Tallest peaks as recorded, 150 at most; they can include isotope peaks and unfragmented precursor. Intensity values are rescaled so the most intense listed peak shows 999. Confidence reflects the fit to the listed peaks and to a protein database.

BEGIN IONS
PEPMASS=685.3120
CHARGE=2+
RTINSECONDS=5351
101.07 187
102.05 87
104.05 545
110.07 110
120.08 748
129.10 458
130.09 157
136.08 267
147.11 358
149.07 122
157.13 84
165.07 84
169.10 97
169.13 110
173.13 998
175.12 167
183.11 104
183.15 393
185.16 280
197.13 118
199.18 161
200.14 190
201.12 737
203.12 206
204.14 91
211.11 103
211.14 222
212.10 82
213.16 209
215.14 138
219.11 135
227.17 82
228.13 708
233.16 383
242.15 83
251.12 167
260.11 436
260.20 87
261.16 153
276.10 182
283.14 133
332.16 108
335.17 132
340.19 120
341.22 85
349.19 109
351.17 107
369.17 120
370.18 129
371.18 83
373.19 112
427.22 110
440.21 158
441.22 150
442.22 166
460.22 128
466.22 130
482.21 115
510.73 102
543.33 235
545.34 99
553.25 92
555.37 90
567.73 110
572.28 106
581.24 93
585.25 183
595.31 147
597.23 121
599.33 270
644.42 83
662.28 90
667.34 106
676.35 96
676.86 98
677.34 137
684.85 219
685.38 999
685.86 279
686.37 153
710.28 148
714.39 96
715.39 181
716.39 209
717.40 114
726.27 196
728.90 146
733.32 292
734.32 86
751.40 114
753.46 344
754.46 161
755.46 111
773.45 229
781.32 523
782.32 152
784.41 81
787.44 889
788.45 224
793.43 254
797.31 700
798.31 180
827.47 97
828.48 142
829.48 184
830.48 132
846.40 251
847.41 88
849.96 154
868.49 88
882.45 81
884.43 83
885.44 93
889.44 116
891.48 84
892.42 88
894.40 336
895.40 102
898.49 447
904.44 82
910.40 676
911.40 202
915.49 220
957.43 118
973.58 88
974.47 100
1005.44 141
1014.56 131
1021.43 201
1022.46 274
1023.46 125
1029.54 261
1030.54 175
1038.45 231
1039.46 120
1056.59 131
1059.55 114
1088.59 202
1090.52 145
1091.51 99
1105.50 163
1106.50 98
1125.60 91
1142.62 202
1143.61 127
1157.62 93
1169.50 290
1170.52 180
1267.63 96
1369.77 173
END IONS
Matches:
- SLMQLAEDM[+15.9949]GMK: 65%
- SLMQLAEDMGM[+15.9949]K: 35%
The site of the modification is ambiguous.
Neutral mass: 1368.609 Da
Explained peaks, taking the likeliest candidate: y1 = 147.11, y3 = 335.17, y4 = 482.21, y5 = 597.23, y6 = 726.27, y7 = 797.31, y8 = 910.40, y9 = 1038.45, y10 = 1169.50, y10++ = 585.25, b2 = 201.12, b3 = 332.16, b4 = 460.22, y1-H2O = 129.10, y1-NH3 = 130.09, y6-CH4SO = 662.28, y7-CH4SO = 733.32, y8-CH4SO = 846.40, y9-NH3 = 1021.43, y9-H2O++ = 510.73, y10-CH4SO = 1105.50, y10-CH4SO++ = 553.25, b2-H2O = 183.11, b4-H2O = 442.22, a2 = 173.13, LMQ internal = 373.19, Imm-Q = 101.07, Imm-E = 102.05, Imm-M = 104.05, y7-CH4SO 13C = 734.32, y7 13C = 798.31, y8 13C = 911.40, y9 13C = 1039.46, y10-CH4SO 13C = 1106.50
Likely co-fragmented peptide: INLNQPMADILK [z=2] - b2 = 228.13, y2 = 260.20, y7 = 787.44, b8 = 882.45, y9 = 1029.54, y10 = 1142.62

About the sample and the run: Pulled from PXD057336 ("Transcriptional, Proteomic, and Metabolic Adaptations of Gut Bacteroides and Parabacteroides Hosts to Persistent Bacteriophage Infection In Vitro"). Peptides were produced with trypsin as the protease. Acquired on Orbitrap Exploris 480 with HCD.